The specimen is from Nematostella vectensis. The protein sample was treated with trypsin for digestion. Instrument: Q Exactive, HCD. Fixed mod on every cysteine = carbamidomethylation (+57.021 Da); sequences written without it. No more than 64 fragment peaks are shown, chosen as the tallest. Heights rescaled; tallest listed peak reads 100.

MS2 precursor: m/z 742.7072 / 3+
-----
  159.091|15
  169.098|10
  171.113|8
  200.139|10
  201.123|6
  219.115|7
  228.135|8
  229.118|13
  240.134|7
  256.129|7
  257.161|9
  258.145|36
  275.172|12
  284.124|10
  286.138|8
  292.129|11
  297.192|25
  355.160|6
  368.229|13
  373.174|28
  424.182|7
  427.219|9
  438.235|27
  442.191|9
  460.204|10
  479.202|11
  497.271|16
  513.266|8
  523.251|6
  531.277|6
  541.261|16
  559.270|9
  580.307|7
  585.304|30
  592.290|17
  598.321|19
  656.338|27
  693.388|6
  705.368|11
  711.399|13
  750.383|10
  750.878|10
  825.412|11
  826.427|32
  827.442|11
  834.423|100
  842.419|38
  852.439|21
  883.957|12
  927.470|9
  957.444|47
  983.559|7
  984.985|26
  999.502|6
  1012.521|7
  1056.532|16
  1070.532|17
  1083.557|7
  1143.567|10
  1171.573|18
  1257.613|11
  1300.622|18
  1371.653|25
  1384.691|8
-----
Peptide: SGLDSVPAKAETIDWAFYQK - very strong
Monoisotopic mass: 2225.1004 Da
Share of listed intensity explained: 74%
Backbone bonds with an ion: 15 of 19
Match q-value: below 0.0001
Protein match: ATP synthase subunit d, mitochondrial (NEMVEDRAFT_v1g191692, A7SNG9)
Residues: 40-59
Taxon: Nematostella vectensis
Assigned peaks: 275.17 = y2+, 438.24 = y3+, 585.30 = y4+, 656.34 = y5+, 842.42 = y6+, 957.44 = y7+, 1070.53 = y8+, 1171.57 = y9+, 1300.62 = y10+, 1371.65 = y11+, 750.38 = y12++, 834.42 = y14++, 883.96 = y15++, 927.47 = y16++, 984.99 = y17++, 258.15 = b3+, 373.17 = b4+, 460.20 = b5+, 559.27 = b6+, 1384.69 = b14+, 257.16 = y2-H2O+, 825.41 = y14-H2O++, 240.13 = b3-H2O+, 355.16 = b4-H2O+, 442.19 = b5-H2O+, 541.26 = b6-H2O+, 531.28 = a6+, 169.10 = internal PA, 171.11 = internal GL, 200.14 = internal AK, 201.12 = internal LD-CO, 229.12 = internal LD, 286.14 = internal GLD, 292.13 = internal YQ, 297.19 = internal PAK, 368.23 = internal PAKA, 497.27 = internal PAKAE, 598.32 = internal PAKAET, 159.09 = Imm-W, 750.88 = y12++ 13C